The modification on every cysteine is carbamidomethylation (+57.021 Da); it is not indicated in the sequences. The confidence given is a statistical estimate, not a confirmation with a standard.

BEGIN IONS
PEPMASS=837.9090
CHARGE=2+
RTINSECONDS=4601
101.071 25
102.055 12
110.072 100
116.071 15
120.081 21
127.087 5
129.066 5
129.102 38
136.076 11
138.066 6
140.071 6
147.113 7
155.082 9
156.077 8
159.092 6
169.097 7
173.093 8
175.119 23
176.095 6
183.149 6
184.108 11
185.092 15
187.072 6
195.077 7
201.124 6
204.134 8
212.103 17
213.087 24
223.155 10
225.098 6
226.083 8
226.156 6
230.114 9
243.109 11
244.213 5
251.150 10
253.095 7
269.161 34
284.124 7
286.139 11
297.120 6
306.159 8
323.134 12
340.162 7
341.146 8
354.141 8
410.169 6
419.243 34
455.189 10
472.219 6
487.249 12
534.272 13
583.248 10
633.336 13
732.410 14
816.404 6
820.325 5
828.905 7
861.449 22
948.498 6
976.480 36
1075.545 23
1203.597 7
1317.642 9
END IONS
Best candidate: QTQNQVDEVVDIMR
Certainty: firm, 99%
PTMs: none | Formula: C68H115N21O26S | Calculated mass: 1673.8043 Da | Precursor mass error: -0.5 ppm | Matched intensity: 41% | Taxon: Homo sapiens | Precursor neutral mass: 1673.803 Da
Marked peaks: 976.480 -> y8; 419.243 -> y3; 101.071 -> a1; 213.087 -> b2-NH3; 1075.545 -> y9; 175.119 -> y1; 861.449 -> y7; 212.103 -> b2-H2O; 732.410 -> y6; 534.272 -> y4; 633.336 -> y5; 102.055 -> imm E; 583.248 -> b5-NH3; 455.189 -> b4-NH3; 1317.642 -> y11; 230.114 -> b2; 341.146 -> b3-NH3; 306.159 -> y2; 828.905 -> precursor-H2O 2+; 1203.597 -> y10; 340.162 -> b3-H2O; 472.219 -> b4

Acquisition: The sample was prepared from Homo sapiens. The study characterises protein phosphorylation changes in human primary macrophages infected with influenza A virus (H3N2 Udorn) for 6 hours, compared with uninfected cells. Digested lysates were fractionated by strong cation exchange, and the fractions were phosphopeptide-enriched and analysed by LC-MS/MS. HEPES/NP-40 lysis, reduction, alkylation, in-solution trypsin digestion, C18 desalting, SCX fractionation, Fe-IMAC phosphopeptide enrichment; EASY-nLC C18 nano-LC on a Q Exactive, positive-mode DDA top-10 HCD, 110 min gradient. Ions fragmented via HCD.